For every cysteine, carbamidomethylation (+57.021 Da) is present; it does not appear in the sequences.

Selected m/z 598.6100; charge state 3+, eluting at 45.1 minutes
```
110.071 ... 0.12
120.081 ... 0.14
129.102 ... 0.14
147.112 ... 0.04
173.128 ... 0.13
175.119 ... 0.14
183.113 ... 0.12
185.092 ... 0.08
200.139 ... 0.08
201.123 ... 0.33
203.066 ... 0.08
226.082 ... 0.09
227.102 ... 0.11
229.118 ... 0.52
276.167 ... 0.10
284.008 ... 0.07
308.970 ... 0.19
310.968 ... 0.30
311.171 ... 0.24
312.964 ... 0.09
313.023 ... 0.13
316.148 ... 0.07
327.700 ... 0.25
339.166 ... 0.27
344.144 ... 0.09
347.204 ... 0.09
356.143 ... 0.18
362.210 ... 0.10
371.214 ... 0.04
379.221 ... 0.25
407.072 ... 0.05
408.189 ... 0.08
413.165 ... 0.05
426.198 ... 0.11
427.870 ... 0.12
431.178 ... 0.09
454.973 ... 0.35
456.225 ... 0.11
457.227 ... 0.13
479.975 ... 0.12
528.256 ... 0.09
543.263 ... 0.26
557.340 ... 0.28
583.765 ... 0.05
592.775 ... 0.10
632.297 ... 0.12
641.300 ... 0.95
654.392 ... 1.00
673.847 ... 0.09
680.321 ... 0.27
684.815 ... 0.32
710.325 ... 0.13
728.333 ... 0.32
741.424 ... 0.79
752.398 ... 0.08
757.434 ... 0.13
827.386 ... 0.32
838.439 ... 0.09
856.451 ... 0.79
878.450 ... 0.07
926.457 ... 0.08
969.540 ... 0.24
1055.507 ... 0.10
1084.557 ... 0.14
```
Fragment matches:
175.119 → y1 +R
456.225 → y4 +GHS
543.263 → y5 +S
680.321 → y6 +H
827.386 → y7 +F
926.457 → y8 +V
1055.507 → y9 +E
528.256 → y9^2
592.775 → y10^2 +E
641.300 → y11^2 +P
684.815 → y12^2 +S
728.333 → y13^2 +S
226.082 → b2 +(pyro)-QN
339.166 → b3 +L
426.198 → b4 +S
583.765 → y10-H2O^2
632.297 → y11-H2O^2
408.189 → b4-H2O
311.171 → a3
356.143 → internal PEE
110.071 → imm. H
120.081 → imm. F
Putative peptide: (pyro)-QNLSSPEEVFHSGHSR
Confidence: 99%
Mods: cyclisation to pyroglutamate on the N-terminus; Elemental formula: C76H112N24O27; Calculated mass: 1792.8129 Da; Matched intensity: 35%; Bonds covered: 12 of 15; Source protein: Early estrogen-induced gene 1 protein (EEIG1, Q5T9C2); Protein positions: 213-228

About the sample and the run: Organism(s): Homo sapiens. Fragmentation type: HCD.